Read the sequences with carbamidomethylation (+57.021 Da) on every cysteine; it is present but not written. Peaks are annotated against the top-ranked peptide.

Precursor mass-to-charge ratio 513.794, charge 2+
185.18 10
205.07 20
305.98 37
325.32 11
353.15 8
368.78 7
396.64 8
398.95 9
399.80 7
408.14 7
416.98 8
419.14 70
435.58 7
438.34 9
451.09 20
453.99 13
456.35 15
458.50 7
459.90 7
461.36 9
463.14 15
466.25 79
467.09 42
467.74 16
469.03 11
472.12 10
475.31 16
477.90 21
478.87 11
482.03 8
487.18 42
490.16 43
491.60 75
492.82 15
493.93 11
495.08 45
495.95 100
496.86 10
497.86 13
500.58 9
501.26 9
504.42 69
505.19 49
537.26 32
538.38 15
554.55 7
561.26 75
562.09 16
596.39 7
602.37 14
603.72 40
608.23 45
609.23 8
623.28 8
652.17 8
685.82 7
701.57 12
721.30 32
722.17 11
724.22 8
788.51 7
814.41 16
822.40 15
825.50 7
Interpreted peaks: a2 = 185.18, y2 = 205.07, y3 = 305.98, y4 = 419.14, b5 = 466.25, y5-H2O = 472.12, y5 = 490.16, precursor-H2O 2+ = 504.42, b6 = 537.26, b6 iso1 = 538.38, y6 = 561.26, y6 iso1 = 562.09, b7 = 608.23, b7 iso1 = 609.23, b8 = 721.30, b8 iso1 = 722.17, y9 = 814.41, b9 = 822.40
First choice: VLPGVAALTDA
P(correct): 99%
Modified residues: none | Explained intensity: 43% | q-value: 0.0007 | Neutral mass: 1025.573 Da

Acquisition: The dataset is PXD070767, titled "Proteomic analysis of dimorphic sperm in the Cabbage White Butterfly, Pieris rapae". The origin of the sample is Pieris rapae rapae. The sample: health: wild-caught adult male. The digestion used trypsin. Precursors were fragmented using CID; instrument: Orbitrap Fusion Lumos. Fragments were measured at unit resolution, so match them within 0.5 m/z.